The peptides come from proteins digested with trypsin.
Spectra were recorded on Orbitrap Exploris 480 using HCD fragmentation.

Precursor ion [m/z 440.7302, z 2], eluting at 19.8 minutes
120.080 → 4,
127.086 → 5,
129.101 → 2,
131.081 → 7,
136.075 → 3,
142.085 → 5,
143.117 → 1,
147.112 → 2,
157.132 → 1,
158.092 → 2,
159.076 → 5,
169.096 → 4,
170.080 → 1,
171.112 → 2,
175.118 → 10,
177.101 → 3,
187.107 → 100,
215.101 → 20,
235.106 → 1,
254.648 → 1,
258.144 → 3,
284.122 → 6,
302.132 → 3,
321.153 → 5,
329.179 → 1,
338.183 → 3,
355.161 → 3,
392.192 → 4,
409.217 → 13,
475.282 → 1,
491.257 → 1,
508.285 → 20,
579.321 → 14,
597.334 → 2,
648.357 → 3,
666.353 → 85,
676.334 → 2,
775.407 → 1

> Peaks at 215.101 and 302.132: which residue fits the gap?
The gap equals 87.031 and corresponds to serine (S), which has a residue mass of 87.032.

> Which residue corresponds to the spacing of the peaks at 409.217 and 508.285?
It works out to 99.068, which fits valine (V) (residue mass 99.068).

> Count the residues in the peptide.
Number of residues: 8.

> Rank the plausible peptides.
{"DVSAVAYR": 0.99}

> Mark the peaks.
131.08	internal-SA-CO
136.08	imm Y
143.12	internal-AV-CO
158.09	y1-NH3
159.08	internal-SA
171.11	internal-AV
175.12	y1
187.11	a2
215.10	b2
235.11	internal-AY
254.65	y4^2
258.14	internal-VSA
284.12	b3-H2O
302.13	b3
321.15	y2-NH3
329.18	internal-SAVA
338.18	y2
355.16	b4-H2O
392.19	y3-NH3
409.22	y3
491.26	y4-NH3
508.29	y4
579.32	y5
666.35	y6